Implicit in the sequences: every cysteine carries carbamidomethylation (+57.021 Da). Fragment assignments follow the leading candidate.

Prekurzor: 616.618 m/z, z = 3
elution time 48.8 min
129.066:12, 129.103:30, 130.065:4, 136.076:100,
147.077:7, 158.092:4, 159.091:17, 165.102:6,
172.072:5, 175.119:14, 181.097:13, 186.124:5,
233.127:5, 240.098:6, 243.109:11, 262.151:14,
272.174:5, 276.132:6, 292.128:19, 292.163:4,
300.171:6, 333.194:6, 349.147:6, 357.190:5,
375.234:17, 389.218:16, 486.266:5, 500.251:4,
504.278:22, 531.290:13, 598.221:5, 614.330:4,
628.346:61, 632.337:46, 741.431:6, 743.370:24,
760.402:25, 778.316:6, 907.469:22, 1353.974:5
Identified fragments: 175.119 -> y1 +R; 262.151 -> y2 +S; 375.234 -> y3 +I; 504.278 -> y4 +E; 632.337 -> y5 +Q; 760.402 -> y6 +Q; 907.469 -> y7 +F; 292.128 -> b2 +YQ; 778.316 -> b6; 158.092 -> y1-17; 486.266 -> y4-18; 614.330 -> y5-18; 743.370 -> y6-17; 276.132 -> int(FQ); 136.076 -> immonium Y; 159.091 -> immonium W
Hits: {"YQWDQGYFQQEISR": 0.99}
Modified residues: none
Chemical formula: C84H114N22O26
Explained intensity: 58%
Bonds covered: 9 of 13
Observed mass: 1846.832 Da
Order not fixed by the main ion series: Y1-Q2, W3-G6

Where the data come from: Cleavage enzyme: trypsin. The instrument was Q Exactive HF, and the fragmentation method was HCD.